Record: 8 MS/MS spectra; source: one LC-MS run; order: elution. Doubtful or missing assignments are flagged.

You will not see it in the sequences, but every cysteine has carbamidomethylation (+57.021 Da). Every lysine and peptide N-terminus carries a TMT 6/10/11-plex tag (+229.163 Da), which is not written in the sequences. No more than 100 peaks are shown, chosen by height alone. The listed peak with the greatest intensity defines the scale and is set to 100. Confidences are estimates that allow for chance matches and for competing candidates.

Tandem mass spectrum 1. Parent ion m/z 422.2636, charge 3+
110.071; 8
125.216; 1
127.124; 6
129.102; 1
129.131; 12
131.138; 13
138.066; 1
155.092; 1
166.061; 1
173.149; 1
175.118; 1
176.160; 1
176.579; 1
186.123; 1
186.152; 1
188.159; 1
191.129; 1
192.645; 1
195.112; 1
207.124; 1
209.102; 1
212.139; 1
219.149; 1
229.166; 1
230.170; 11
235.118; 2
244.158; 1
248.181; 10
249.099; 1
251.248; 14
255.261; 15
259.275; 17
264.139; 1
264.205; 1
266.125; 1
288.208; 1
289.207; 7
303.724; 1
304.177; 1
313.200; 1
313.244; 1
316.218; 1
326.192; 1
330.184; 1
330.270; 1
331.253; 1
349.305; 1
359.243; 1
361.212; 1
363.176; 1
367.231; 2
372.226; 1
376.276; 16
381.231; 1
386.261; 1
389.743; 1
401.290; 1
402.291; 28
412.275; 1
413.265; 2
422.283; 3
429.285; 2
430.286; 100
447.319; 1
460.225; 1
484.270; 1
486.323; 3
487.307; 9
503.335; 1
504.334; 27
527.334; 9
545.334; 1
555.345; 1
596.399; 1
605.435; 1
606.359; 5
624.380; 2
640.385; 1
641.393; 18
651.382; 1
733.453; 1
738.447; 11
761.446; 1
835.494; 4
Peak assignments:
376.276: y1
504.334: y2
641.393: y3
738.447: y4
835.494: y5
430.286: b2
527.334: b3
761.446: b5
381.231: b5^2
486.323: y2-H2O
487.307: y2-NH3
244.158: y2-NH3^2
361.212: y4-NH3^2
412.275: b2-H2O
372.226: b5-H2O^2
289.207: a1
402.291: a2
733.453: a5
195.112: int. PP
207.124: int. PH-CO
235.118: int. PH
266.125: int. HQ
363.176: int. PHQ
110.071: immonium H
230.170: whole tag
127.124: reporter ion
129.131: reporter ion
131.138: reporter ion
Candidates, best first:
1. SLPPHQK: 99%
Modifications: only the fixed ones; Molecular formula: C52[13C]8H99N13[15N]2O14; Theoretical neutral mass: 1263.7705 Da; Protein match: Dihydrolipoyllysine-residue acetyltransferase component of pyruvate dehydrogenase complex, mitochondrial (Dlat, Q8BMF4); Specificity: one end was not made by the enzyme

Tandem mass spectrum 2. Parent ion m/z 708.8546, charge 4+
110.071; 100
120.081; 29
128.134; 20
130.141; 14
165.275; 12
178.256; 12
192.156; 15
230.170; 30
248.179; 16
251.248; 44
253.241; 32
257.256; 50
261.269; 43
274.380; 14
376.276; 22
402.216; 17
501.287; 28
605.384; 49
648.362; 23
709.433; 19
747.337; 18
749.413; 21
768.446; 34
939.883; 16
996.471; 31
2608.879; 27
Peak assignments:
376.276: y1
605.384: y3
768.446: y4
402.216: b2
501.287: b3
648.362: b4
749.413: b5
996.471: b7
110.071: immonium H
120.081: immonium F
230.170: whole tag
128.134: reporter ion
130.141: reporter ion
Candidates, best first:
1. GDVFTCSVMHEALHNHYTQK: 90%
Modifications: only the fixed ones; Molecular formula: C118[13C]8H192N32[15N]2O36S2; Theoretical neutral mass: 2831.3889 Da

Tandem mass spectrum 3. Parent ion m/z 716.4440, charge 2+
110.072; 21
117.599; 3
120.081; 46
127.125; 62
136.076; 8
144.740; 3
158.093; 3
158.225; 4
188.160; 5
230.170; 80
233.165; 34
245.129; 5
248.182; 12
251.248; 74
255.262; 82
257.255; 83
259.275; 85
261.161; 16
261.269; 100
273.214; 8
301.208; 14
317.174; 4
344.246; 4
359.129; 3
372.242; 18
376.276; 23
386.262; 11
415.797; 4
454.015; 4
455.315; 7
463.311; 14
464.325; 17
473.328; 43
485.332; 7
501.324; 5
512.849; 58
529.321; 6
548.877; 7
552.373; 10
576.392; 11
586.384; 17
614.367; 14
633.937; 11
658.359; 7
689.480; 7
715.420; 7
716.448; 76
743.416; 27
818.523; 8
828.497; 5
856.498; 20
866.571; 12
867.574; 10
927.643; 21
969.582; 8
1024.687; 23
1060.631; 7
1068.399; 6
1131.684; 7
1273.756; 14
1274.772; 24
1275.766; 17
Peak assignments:
376.276: y1
463.311: y2
576.392: y3
689.480: y4
818.523: y5
1060.631: y7
1131.684: y8
301.208: b1
372.242: b2
485.332: b3
614.367: b4
743.416: b5
856.498: b6
969.582: b7
273.214: a1
344.246: a2
715.420: a5
716.448: p^2
230.170: whole tag
127.125: reporter ion
Candidates, best first:
1. AALQ[Deamidated]ELLSK: 99%
Modifications: deamidation on Q4; Molecular formula: C59[13C]8H116N12[15N]2O19; Theoretical neutral mass: 1430.8750 Da; Protein match: Small ribosomal subunit protein eS25 (Rps25, P62852)

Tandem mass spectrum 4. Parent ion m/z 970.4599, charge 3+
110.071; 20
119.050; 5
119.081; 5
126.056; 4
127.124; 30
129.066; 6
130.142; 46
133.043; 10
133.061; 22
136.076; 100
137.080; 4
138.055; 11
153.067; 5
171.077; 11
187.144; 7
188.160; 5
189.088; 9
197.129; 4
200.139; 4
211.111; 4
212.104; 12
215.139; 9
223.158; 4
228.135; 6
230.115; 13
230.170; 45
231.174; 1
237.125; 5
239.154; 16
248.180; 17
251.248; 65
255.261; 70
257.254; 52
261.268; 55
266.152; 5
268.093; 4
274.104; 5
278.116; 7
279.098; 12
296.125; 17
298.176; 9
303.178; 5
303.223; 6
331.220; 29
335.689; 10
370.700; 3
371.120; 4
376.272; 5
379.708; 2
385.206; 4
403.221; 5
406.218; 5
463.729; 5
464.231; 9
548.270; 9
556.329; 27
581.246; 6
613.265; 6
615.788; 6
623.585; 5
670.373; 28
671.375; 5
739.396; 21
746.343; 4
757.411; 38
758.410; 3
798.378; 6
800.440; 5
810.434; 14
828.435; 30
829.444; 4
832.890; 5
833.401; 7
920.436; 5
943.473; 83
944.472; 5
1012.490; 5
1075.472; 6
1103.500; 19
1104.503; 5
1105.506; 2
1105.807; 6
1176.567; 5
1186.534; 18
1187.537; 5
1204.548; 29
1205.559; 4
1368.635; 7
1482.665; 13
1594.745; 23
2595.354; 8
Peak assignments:
133.061: y1
296.125: y2
331.220: b1
556.329: b3
670.373: b4
757.411: b5
828.435: b6
943.473: b7
1103.500: b8
1204.548: b9
1594.745: b12
278.116: y2-H2O
279.098: y2-NH3
739.396: b5-H2O
810.434: b6-H2O
1186.534: b9-H2O
303.223: a1
171.077: int. ST-H2O
187.144: int. TL-CO
189.088: int. ST
197.129: int. TL-H2O
200.139: int. NL-CO
212.104: int. TQ-H2O
215.139: int. TL
228.135: int. NL
230.115: int. TQ
274.104: int. SAD
403.221: int. STLT
133.043: immonium C(cam)
136.076: immonium Y
230.170: whole tag
127.124: reporter ion
130.142: reporter ion
137.080: immonium Y+i
231.174: whole tag+i
671.375: b4+i
758.410: b5+i
829.444: b6+i
944.472: b7+i
1104.503: b8+i
1105.506: b8+2i
1187.537: b9-H2O+i
1205.559: b9+i
Candidates, best first:
1. TPQNSADCTYNLSSTLTLTSTQYN: 90%
Modifications: only the fixed ones; Molecular formula: C119[13C]4H194N31[15N]O47S; Theoretical neutral mass: 2908.3599 Da; Specificity: one end was not made by the enzyme

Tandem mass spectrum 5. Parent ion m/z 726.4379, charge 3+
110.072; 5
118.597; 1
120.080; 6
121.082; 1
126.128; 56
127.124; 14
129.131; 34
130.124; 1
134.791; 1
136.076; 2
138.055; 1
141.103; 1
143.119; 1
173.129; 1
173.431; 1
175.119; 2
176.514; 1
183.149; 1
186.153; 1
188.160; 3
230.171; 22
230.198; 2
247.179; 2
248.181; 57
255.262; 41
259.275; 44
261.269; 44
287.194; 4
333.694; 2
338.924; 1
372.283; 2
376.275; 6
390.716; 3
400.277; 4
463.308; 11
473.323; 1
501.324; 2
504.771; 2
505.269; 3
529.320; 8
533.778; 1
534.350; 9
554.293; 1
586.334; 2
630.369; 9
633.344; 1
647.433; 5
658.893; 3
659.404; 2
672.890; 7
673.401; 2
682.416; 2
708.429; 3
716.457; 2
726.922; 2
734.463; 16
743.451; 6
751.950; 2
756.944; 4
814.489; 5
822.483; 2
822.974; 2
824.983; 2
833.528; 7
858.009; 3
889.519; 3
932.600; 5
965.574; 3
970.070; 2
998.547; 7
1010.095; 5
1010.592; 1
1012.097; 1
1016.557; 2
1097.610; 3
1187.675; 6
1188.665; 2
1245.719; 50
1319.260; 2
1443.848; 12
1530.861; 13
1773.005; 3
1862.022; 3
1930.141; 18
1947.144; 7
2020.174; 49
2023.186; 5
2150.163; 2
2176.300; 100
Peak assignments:
175.119: y1
287.194: b1
400.277: b2
529.320: b3
630.369: b4
743.451: b5
814.489: b6
1016.557: b8
1930.141: b15
965.574: b15^2
672.890: y11-NH3^2
998.547: b8-H2O
1097.610: b9-H2O
372.283: a2
501.324: a3
230.171: whole tag
126.128: reporter ion
127.124: reporter ion
129.131: reporter ion
Candidates, best first:
1. GLETIASDVVSLASKAR as its M+2 isotope: 60%

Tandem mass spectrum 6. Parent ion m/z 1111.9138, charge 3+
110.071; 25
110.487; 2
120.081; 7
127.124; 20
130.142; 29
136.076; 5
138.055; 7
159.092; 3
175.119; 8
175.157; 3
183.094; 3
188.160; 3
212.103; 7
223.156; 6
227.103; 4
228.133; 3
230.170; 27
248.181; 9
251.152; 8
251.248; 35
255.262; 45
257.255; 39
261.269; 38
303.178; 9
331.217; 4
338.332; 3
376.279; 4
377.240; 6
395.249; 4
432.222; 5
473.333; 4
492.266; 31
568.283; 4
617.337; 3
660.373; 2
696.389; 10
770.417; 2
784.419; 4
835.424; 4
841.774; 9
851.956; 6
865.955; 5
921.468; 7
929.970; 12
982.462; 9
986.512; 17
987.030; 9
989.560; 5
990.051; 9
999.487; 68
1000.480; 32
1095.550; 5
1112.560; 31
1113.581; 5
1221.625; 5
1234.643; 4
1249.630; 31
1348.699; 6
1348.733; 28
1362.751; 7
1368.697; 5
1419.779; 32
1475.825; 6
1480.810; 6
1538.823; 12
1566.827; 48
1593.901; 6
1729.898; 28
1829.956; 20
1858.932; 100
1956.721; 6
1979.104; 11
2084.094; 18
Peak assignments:
175.119: y1
303.178: y2
432.222: y3
999.487: y8
1249.630: y10
377.240: b1
492.266: b2
1348.733: b7
1419.779: b8
1566.827: b9
1729.898: b10
1858.932: b11
929.970: b11^2
986.512: b12^2
982.462: y8-NH3
1095.550: y9-NH3
921.468: b11-NH3^2
212.103: int. PN
223.156: int. LH-CO
228.133: int. NL
251.152: int. LH
110.071: immonium H
120.081: immonium F
136.076: immonium Y
230.170: whole tag
127.124: reporter ion
130.142: reporter ion
Candidates, best first:
1. FN[Deamidated]KEQQNAFYEILHLPNLNEEQR: 90%
Modifications: deamidation on N2; Molecular formula: C144[13C]8H231N37[15N]2O45; Theoretical neutral mass: 3332.7195 Da; Protein match: Immunoglobulin G-binding protein A (spa, P38507)

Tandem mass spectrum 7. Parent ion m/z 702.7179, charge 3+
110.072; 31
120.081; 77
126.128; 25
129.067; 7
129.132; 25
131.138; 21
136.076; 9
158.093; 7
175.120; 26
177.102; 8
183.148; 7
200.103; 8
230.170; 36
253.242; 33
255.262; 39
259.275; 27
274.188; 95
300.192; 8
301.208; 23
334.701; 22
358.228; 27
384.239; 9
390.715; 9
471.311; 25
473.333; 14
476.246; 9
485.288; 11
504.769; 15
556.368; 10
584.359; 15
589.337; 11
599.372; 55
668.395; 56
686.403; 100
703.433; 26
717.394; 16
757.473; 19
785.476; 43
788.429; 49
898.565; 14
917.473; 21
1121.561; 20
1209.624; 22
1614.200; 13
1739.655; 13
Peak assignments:
175.120: y1
274.188: y2
476.246: y4
589.337: y5
717.394: y6
788.429: y7
917.473: y8
1121.561: y10
358.228: b1
471.311: b2
599.372: b3
686.403: b4
785.476: b5
898.565: b6
158.093: y1-NH3
668.395: b4-H2O
200.103: int. AQ
300.192: int. SVI
120.081: immonium F
230.170: whole tag
126.128: reporter ion
129.132: reporter ion
131.138: reporter ion
Candidates, best first:
1. QIQSVISGFEAQLSDVR: 99%
Modifications: only the fixed ones; Molecular formula: C89[13C]4H153N24[15N]O30; Theoretical neutral mass: 2105.1320 Da; Protein match: Keratin, type I cytoskeletal 19 (Krt19, P19001); Specificity: one end was not made by the enzyme

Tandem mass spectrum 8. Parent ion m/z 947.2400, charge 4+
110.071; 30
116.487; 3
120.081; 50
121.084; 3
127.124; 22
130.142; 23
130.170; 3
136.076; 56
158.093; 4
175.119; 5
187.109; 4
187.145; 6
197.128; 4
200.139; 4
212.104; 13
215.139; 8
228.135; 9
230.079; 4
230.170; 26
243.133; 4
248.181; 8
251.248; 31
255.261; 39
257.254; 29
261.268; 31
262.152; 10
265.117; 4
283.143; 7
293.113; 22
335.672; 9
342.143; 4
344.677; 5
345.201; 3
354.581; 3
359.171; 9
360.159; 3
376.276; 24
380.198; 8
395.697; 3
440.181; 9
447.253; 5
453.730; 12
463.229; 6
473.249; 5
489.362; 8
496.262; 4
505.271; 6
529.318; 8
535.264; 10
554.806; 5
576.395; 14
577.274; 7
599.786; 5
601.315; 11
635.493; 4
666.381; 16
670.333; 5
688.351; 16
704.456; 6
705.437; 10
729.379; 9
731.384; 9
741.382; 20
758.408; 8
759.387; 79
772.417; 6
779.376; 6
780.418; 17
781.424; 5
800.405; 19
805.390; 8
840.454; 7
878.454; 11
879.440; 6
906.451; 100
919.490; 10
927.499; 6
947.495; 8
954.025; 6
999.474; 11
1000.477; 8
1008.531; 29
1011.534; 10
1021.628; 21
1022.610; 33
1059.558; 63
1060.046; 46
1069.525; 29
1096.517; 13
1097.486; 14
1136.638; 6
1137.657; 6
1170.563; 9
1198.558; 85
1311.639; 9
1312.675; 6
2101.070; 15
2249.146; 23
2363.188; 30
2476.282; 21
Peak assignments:
376.276: y1
489.362: y2
576.395: y3
704.456: y4
1021.628: y7
345.201: b1
473.249: b2
601.315: b3
688.351: b4
759.387: b5
906.451: b6
1069.525: b7
1198.558: b8
1311.639: b9
670.333: b4-H2O
741.382: b5-H2O
1170.563: a8
440.181: int. FYE
120.081: immonium F
136.076: immonium Y
230.170: whole tag
127.124: reporter ion
130.142: reporter ion
121.084: immonium F+i
Candidates, best first:
1. DQQSAFYEILNMPNLNEEQRNGFIQSLK as its M+1 isotope: 75%
2. DQQSAFYEILNMPNLNEEQRN[Deamidated]GFIQSLK: 20%
Protein match: Immunoglobulin G-binding protein A (spa, P38507)

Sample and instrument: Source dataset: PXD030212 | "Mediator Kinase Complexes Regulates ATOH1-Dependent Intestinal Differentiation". The sample derives from Mus musculus. The peptides result from digestion with trypsin. Mass spectrometer used: Orbitrap Exploris 480.